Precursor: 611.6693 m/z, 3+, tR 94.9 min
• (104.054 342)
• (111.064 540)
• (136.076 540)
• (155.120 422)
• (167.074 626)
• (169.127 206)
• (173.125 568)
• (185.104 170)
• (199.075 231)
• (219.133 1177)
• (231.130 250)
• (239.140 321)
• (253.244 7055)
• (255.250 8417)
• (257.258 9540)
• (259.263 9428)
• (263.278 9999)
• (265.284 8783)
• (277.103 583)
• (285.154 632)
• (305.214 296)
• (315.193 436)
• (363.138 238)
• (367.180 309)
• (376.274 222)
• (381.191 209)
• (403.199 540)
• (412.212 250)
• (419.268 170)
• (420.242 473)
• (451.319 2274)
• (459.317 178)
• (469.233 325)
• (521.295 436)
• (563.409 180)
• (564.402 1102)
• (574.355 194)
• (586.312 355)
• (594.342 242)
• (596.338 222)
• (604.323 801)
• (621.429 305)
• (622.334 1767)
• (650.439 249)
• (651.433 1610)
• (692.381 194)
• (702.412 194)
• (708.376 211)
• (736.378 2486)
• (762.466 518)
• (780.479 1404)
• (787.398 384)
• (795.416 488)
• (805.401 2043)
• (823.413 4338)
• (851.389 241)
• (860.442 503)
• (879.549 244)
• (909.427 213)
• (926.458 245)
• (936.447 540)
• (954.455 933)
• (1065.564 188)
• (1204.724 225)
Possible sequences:
1. [TMTpro]-DTTNSMVESIK[TMTpro] - 0.99
Calculated monoisotopic mass: 1831.9847 Da | Precursor error: +0.8 ppm | Matched intensity: 25% | Bond coverage: 10 of 10
Assigned peaks: 451.319 is y1, 564.402 is y2, 651.433 is y3, 780.479 is y4, 879.549 is y5, 420.242 is b1, 521.295 is b2, 622.334 is b3, 736.378 is b4, 823.413 is b5, 954.455 is b6, 762.466 is y4-H2O, 604.323 is b3-H2O, 805.401 is b5-H2O, 936.447 is b6-H2O, 594.342 is a3, 795.416 is a5, 926.458 is a6, 104.054 is immonium M, 305.214 is tag ion

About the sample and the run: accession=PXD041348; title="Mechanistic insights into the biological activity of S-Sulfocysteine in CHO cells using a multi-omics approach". Biological source: Cricetulus griseus. The sample: run type: fraction series; strain: CHO-K1 GS; material: cells; extract: tryptic peptides, high pH reversed-phase fraction; fraction: fraction 2. Enzyme used for proteolysis: trypsin. Measured on timsTOF Pro.